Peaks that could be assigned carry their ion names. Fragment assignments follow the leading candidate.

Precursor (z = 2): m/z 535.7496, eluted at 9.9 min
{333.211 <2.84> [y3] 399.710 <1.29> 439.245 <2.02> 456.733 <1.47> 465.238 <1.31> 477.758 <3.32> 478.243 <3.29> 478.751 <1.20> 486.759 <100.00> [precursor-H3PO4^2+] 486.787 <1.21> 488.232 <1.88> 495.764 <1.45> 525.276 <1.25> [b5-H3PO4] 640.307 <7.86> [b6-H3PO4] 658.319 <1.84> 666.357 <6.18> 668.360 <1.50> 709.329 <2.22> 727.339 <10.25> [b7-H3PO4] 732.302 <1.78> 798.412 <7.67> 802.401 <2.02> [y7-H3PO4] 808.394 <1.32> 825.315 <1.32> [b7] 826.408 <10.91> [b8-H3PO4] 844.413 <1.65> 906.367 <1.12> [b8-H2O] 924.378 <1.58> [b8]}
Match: AVS[Phospho]REDSVK
Probability: 95%
Formula: C40H72N13O19P
Calculated monoisotopic mass: 1069.4805 Da
Precursor mass error: +3.9 ppm
Bond coverage: 3 of 8
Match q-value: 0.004
Order taken from the database: A1-D6

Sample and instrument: The sample material stems from Homo sapiens. Recorded for this sample: strain: HEK293T; material: cell lysate; extract: TiO2 phosphopeptide enrichment. Enzyme used for proteolysis: trypsin.